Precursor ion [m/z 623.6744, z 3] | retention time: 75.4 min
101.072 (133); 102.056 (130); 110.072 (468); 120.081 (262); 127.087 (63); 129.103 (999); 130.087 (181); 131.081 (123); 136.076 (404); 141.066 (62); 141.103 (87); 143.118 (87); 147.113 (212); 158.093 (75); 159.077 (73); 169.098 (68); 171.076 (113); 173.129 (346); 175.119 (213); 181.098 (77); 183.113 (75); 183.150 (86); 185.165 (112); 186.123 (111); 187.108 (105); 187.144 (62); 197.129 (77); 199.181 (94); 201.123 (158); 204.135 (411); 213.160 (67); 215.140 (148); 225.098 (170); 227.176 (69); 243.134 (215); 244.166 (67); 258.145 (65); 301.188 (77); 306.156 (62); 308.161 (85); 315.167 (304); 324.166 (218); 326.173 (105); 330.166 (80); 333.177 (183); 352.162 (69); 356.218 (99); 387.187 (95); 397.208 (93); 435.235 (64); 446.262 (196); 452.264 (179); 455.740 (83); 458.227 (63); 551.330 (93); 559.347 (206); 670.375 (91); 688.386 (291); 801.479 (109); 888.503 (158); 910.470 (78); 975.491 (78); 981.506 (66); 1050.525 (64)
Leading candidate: KVSHVSTGGGASLELLEGK - 0.99
Backbone bonds with an ion: 11 of 18; Order not shown by the fragments: K1-H4, S6-G10
Labelled peaks: 147.113 is y1 | 204.135 is y2 | 333.177 is y3 | 446.262 is y4 | 559.347 is y5 | 688.386 is y6 | 801.479 is y7 | 888.503 is y8 | 452.264 is b4 | 551.330 is b5 | 910.470 is b10 | 455.740 is b10++ | 981.506 is b11 | 129.103 is y1-H2O | 130.087 is y1-NH3 | 186.123 is y2-H2O | 187.108 is y2-NH3 | 315.167 is y3-H2O | 670.375 is y6-H2O | 435.235 is b4-NH3 | 1050.525 is b12-H2O | 306.156 is int(VSH-H2O) | 324.166 is int(VSH) | 330.166 is int(SLE) | 356.218 is int(LEL) | 102.056 is imm E | 110.072 is imm H

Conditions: The sample is from Homo sapiens. Recorded for this sample: material: peripheral blood mononuclear cells; treatment: untreated control; extract: cytoplasmic proteins; method: LC-MS/MS, Q Exactive. The data were collected using HCD fragmentation.